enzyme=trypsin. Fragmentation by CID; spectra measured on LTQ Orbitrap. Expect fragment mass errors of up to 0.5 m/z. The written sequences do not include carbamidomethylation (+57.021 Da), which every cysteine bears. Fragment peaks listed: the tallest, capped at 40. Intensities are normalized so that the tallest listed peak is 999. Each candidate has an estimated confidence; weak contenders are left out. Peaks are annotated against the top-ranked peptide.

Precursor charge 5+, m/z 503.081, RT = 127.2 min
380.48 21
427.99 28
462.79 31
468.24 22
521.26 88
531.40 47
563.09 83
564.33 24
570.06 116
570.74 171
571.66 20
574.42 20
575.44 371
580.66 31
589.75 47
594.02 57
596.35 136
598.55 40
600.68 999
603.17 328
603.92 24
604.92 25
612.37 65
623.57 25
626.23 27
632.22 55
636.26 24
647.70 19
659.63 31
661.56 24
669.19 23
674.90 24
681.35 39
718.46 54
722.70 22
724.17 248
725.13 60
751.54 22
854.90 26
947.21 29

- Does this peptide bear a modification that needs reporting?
  No, none to report.

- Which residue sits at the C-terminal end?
  Lysine, written K.

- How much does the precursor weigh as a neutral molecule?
  The value is 2510.369 Da, the product of (m/z − 1.00728) and 5.

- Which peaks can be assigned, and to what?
  521.26 y14 3+ | 531.40 y5 | 563.09 y10 2+ | 570.06 y15 3+ | 612.37 y11 2+ | 724.17 y13 2+ or y19 3+ | 947.21 y17 2+

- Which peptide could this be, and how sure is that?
  ITKFENAFLSHVISQHQALLSK (confidence 0.99)